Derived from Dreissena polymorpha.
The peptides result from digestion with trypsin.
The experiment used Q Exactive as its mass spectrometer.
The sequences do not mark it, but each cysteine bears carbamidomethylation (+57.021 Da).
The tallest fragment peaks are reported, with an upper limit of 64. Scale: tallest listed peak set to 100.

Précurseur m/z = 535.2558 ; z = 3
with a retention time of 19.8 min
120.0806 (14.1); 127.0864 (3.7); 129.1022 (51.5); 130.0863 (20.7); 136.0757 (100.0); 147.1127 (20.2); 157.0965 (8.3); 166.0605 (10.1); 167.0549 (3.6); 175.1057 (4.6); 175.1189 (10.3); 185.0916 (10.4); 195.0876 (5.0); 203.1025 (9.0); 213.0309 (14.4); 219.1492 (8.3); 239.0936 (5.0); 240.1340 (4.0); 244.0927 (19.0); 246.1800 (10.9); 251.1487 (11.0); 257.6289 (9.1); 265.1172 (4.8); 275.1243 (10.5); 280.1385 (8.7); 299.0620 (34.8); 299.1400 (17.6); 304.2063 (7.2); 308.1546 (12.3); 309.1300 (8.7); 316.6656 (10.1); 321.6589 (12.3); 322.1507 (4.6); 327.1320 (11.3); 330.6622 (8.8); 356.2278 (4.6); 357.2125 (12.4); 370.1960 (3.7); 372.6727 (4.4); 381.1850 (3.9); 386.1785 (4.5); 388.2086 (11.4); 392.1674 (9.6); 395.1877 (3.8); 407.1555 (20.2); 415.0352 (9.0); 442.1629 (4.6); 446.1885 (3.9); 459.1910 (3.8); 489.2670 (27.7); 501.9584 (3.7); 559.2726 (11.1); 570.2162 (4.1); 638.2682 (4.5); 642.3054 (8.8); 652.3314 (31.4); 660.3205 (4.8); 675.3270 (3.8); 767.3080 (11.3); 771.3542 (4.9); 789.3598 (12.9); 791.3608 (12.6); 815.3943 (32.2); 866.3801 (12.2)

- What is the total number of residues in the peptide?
  13 residues.

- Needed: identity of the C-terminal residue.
  It is lysine (K).

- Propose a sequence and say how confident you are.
  IHHGNTEYYDQVK (high, 99%)

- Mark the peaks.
  147.1127: y_1, 246.1800: y_2, 489.2670: y_4, 652.3314: y_5, 815.3943: y_6, 251.1487: b_2, 388.2086: b_3, 559.2726: b_5, 280.1385: b_5²⁺, 660.3205: b_6, 330.6622: b_6²⁺, 789.3598: b_7, 395.1877: b_7²⁺, 129.1022: y_1-H2O, 130.0863: y_1-NH3, 356.2278: y_3-H2O, 357.2125: y_3-NH3, 370.1960: b_3-H2O, 642.3054: b_6-H2O, 321.6589: b_6-H2O²⁺, 322.1507: b_6-NH3²⁺, 771.3542: b_7-H2O, 386.1785: b_7-H2O²⁺, 195.0876: HG internal, 244.0927: DQ internal, 275.1243: HH internal, 299.1400: YY-CO internal, 309.1300: HGN internal, 327.1320: YY internal, 407.1555: YDQ internal, 442.1629: YYD internal, 446.1885: HHGN internal, 570.2162: YYDQ internal, 136.0757: immonium Y

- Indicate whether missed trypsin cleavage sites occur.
  Zero.

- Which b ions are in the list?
  b2, b3, b5, b6 and b7.